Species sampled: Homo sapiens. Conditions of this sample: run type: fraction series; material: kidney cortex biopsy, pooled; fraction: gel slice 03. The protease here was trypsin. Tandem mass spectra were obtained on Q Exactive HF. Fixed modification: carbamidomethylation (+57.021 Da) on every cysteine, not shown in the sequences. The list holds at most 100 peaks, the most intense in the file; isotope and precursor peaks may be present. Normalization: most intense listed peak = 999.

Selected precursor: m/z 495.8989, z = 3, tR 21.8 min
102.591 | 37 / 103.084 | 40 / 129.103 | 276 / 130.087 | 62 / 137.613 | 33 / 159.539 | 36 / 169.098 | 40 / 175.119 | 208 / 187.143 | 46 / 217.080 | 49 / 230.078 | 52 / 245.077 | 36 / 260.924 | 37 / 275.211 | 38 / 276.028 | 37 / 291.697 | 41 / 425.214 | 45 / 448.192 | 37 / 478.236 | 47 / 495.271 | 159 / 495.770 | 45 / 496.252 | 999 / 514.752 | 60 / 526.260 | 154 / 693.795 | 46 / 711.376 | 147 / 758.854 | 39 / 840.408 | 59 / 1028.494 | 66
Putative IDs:
* VNDESTEGKTSYR (99%)
Modified residues: none | Formula: C60H96N18O26 | Monoisotopic mass: 1484.6743 Da | Precursor error: +0.4 ppm | Backbone bonds with an ion: 6 of 12 | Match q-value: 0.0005 | From protein: Apolipoprotein B-100 (APOB, P04114) | Residues: 1079-1091 | Protein's organism: Homo sapiens
Fragment annotation: 175.119 [y1], 217.080 [internal ES], 230.078 [internal ND], 245.077 [internal DE], 425.214 [y3], 514.752 [y9 2+], 526.260 [y4], 711.376 [y6], 840.408 [y7], 1028.494 [y9]